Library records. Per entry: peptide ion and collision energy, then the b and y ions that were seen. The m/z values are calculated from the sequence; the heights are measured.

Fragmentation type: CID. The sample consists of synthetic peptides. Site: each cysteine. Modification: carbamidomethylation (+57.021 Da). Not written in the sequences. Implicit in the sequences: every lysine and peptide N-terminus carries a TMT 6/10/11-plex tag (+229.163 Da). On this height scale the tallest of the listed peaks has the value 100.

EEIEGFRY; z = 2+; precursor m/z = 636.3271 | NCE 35
359.213 : 17 = b1
488.255 : 39 = b2
542.272 : 83 = y4
545.790 : 74 = b7++
601.339 : 26 = b3
671.315 : 9 = y5
730.382 : 100 = b4
784.399 : 35 = y6
787.404 : 35 = b5
913.441 : 22 = y7
934.472 : 30 = b6

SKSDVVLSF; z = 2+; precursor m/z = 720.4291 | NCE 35
253.118 : 2 = y2
438.763 : 75 = b4++
488.297 : 36 = b5++
537.832 : 100 = b6++
594.374 : 95 = b7++
637.890 : 71 = b8++
674.460 : 1 = b2
876.519 : 5 = b4
975.588 : 6 = b5
1074.656 : 10 = b6
1187.740 : 3 = b7

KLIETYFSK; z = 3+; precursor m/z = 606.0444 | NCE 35
294.218 : 14 = b1++
350.760 : 31 = b2++
376.276 : 20 = y1
407.302 : 48 = b3++
463.308 : 50 = y2
471.823 : 100 = b4++
522.347 : 88 = b5++
587.428 : 16 = b1
610.376 : 26 = y3
677.413 : 42 = b7++
700.512 : 3 = b2
720.929 : 17 = b8++
773.440 : 27 = y4
813.596 : 8 = b3
874.487 : 31 = y5
942.639 : 7 = b4
1003.530 : 22 = y6
1043.687 : 3 = b5
1116.614 : 4 = y7
1206.750 : 2 = b6
1229.698 : 3 = y8
1353.818 : 1 = b7

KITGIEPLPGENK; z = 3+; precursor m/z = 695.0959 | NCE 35
350.760 : 2 = b2++
376.276 : 6 = y1
387.221 : 55 = y5++
401.284 : 3 = b3++
429.794 : 7 = b4++
443.763 : 2 = y6++
486.336 : 12 = b5++
490.319 : 11 = y2
492.290 : 8 = y7++
550.858 : 82 = b6++
587.428 : 3 = b1
599.384 : 35 = b7++
619.361 : 6 = y3
641.864 : 15 = y10++
655.926 : 100 = b8++
676.383 : 13 = y4
700.512 : 1 = b2
732.963 : 3 = b10++
773.435 : 77 = y5
797.484 : 6 = b11++
858.581 : 1 = b4
886.520 : 4 = y6
971.665 : 9 = b5
983.572 : 31 = y7
1100.708 : 23 = b6
1112.615 : 3 = y8
1282.720 : 2 = y10
1310.845 : 14 = b8

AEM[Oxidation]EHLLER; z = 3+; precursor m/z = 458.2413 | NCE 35
175.119 : 21 = y1
301.207 : 3 = b1
304.162 : 10 = y2
334.198 : 52 = y5++
398.719 : 4 = y6++
417.246 : 81 = y3
422.197 : 100 = b5++
430.250 : 29 = b2
472.237 : 8 = y7++
478.739 : 18 = b6++
530.330 : 98 = y4
535.281 : 15 = b7++
536.758 : 4 = y8++
577.285 : 14 = b3
599.802 : 41 = b8++
667.389 : 17 = y5
706.328 : 25 = b4
796.431 : 3 = y6
843.387 : 3 = b5

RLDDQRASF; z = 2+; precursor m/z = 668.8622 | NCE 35
365.208 : 1 = b4++
386.271 : 3 = b1
480.257 : 1 = y4
499.355 : 2 = b2
507.288 : 6 = b6++
542.807 : 3 = b7++
586.323 : 11 = b8++
608.315 : 100 = y5
614.382 : 29 = b3
723.342 : 21 = y6
729.409 : 95 = b4
838.369 : 1 = y7
951.453 : 3 = y8

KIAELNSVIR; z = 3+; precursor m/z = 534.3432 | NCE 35
175.119 : 12 = y1
288.203 : 2 = y2
294.218 : 15 = b1++
294.677 : 4 = y5++
350.760 : 19 = b2++
386.278 : 23 = b3++
387.271 : 2 = y3
450.800 : 31 = b4++
451.259 : 17 = y8++
474.303 : 5 = y4
507.342 : 20 = b5++
564.363 : 24 = b6++
587.428 : 3 = b1
588.346 : 11 = y5
607.879 : 100 = b7++
657.413 : 62 = b8++
700.512 : 4 = b2
701.430 : 21 = y6
713.955 : 26 = b9++
771.549 : 1 = b3
830.473 : 12 = y7
900.592 : 2 = b4
901.510 : 15 = y8
1013.676 : 1 = b5
1014.594 : 9 = y9
1214.751 : 1 = b7